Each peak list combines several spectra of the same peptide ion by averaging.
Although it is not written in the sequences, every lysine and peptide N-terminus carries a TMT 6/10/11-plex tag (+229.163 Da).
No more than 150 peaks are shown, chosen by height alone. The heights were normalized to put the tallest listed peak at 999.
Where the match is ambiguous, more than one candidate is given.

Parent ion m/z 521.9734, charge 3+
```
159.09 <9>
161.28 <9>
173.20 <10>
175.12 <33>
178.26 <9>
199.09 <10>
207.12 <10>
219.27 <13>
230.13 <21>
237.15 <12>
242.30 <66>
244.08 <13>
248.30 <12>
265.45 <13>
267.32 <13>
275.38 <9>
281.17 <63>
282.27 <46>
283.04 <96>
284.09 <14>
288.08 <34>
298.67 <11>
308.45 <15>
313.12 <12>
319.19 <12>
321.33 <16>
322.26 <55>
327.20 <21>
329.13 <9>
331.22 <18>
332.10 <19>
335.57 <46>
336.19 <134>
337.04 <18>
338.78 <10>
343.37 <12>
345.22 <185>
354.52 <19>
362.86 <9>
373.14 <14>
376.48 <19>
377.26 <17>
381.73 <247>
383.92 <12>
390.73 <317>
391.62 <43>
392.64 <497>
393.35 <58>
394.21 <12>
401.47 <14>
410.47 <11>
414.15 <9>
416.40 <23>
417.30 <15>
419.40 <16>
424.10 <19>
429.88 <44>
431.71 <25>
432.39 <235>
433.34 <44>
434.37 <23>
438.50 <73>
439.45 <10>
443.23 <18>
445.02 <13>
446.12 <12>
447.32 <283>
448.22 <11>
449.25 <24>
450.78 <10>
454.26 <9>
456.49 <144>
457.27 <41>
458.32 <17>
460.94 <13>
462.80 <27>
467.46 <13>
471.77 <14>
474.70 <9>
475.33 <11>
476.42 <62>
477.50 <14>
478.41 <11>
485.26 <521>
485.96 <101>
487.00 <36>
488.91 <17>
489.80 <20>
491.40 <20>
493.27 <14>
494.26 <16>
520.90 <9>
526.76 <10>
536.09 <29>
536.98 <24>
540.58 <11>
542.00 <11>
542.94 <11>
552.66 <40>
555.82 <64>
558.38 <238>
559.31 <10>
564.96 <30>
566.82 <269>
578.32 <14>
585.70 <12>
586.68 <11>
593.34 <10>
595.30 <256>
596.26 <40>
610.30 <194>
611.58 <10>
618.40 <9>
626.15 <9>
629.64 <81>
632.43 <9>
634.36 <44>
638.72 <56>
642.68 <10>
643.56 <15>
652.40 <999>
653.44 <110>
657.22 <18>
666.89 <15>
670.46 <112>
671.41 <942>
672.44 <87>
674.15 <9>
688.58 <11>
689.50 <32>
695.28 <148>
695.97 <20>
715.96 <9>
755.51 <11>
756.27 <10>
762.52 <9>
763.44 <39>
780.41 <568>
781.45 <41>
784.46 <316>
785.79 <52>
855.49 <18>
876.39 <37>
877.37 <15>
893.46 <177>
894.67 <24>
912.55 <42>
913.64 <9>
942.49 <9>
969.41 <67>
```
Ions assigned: 652.40 y6; 671.41 b4; 780.41 y7; 485.26 b7++; 390.73 y7++; 784.46 b5; 447.32 y8++; 566.82 b8++; 595.30 y5; 381.73 y7-H2O++; 558.38 b3; 432.39 y4; 610.30 b9++; 345.22 y3; 893.46 y8; 695.28 b11++; 336.19 b4++; 672.44 b4 M+1; 433.34 y4 M+1; 634.36 y6-H2O; 912.55 b6; 781.45 y7 M+1; 596.26 y5 M+1; 175.12 y1; 559.31 b3 M+1; 913.64 b6 M+1
Leading candidate: INTLLQGYSGIR, probability 99%
Monoisotopic mass: 1562.8983 Da | Matched intensity: 64% | Cleavages seen: 8 of 11 | Organism: Zea mays

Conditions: Organism: Zea mays. Ion dissociation was performed by CID. MS2 resolution: low (0.5 m/z tolerance).